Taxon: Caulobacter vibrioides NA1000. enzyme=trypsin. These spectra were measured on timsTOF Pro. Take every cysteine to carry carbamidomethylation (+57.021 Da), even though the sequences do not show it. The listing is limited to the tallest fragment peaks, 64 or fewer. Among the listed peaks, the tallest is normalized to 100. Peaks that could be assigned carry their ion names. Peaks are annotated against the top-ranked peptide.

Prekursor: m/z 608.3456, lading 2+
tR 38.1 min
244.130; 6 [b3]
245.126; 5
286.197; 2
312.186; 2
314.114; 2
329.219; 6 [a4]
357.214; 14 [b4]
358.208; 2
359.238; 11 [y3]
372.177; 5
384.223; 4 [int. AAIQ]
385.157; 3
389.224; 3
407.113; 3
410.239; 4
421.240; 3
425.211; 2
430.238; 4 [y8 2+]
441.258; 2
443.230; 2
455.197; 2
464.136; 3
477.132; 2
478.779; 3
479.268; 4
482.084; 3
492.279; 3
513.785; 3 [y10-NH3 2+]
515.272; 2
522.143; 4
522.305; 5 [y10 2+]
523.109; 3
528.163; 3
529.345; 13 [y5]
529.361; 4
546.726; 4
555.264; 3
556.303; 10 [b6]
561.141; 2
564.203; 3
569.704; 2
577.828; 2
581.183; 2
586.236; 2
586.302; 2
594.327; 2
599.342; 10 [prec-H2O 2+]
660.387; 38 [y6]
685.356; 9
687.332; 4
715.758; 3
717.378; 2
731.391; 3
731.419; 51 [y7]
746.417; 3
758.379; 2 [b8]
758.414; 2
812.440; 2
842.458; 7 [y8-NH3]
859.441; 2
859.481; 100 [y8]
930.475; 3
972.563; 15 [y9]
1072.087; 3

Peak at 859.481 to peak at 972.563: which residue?
The gap equals 113.082 and corresponds to leucine or isoleucine (L/I), which has a residue mass of 113.084.

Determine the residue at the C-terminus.
R = arginine.

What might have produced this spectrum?
TAAIQAMAVAIR
Estimated confidence: almost certain, 99%

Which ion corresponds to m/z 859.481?
m/z: 859.481 | Ion: y8 | Description: the last 8 residues (QAMAVAIR), charge 1+

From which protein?
Gamma-glutamyl phosphate reductase (proA, Q9A2X6), residues 24 to 35.

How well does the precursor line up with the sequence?
The mass error is -3.2 ppm, as the calculated m/z is 608.3475.

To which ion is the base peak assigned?
The ion y8 accounts for m/z 859.481: the last 8 residues (QAMAVAIR), charge 1+.